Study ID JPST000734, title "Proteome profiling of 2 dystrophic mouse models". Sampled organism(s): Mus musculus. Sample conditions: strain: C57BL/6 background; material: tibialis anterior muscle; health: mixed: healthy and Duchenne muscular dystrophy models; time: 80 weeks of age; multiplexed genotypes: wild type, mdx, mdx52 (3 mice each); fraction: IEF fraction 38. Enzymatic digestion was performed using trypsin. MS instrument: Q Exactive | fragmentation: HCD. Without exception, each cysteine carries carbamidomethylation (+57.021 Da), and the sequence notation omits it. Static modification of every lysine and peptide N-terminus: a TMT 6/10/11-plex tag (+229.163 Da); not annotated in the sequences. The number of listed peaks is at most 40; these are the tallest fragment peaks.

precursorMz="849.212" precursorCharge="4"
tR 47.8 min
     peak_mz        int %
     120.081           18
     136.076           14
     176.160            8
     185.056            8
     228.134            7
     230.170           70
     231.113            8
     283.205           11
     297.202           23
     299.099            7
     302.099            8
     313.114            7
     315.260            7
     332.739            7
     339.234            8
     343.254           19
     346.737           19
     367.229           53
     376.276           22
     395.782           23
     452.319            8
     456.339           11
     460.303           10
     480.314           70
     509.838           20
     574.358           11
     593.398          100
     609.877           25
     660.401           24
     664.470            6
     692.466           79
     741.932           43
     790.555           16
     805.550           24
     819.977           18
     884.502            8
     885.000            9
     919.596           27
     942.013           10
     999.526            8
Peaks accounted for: F immonium = 120.081 | Y immonium = 136.076 | internal IN = 228.134 | intact tag = 230.170 | b3(2+) = 297.202 | internal DEG = 302.099 | a1 = 339.234 | b4(2+) = 346.737 | b1 = 367.229 | y1 = 376.276 | y3(2+) = 395.782 | a2 = 452.319 | b6(2+) = 460.303 | b2 = 480.314 | y5(2+) = 509.838 | y6(2+) = 574.358 | b3 = 593.398 | y7(2+) = 609.877 | y8(2+) = 660.401 | a4 = 664.470 | b4 = 692.466 | y9(2+) = 741.932 | y3 = 790.555 | b5 = 805.550 | y11(2+) = 819.977 | y12(2+) = 884.502 | y12(2+) 13C = 885.000 | b6 = 919.596 | y13(2+) = 942.013 | y14(2+) = 999.526
Sequence: HILVINDSQFDDEGVYTAEVEGKK
Estimated probability: 99%
Modified residues: only the fixed ones | Chemical formula: C143[13C]12H244N33[15N]3O48 | Share of listed intensity explained: 89% | Cleavages seen: 17 of 23 | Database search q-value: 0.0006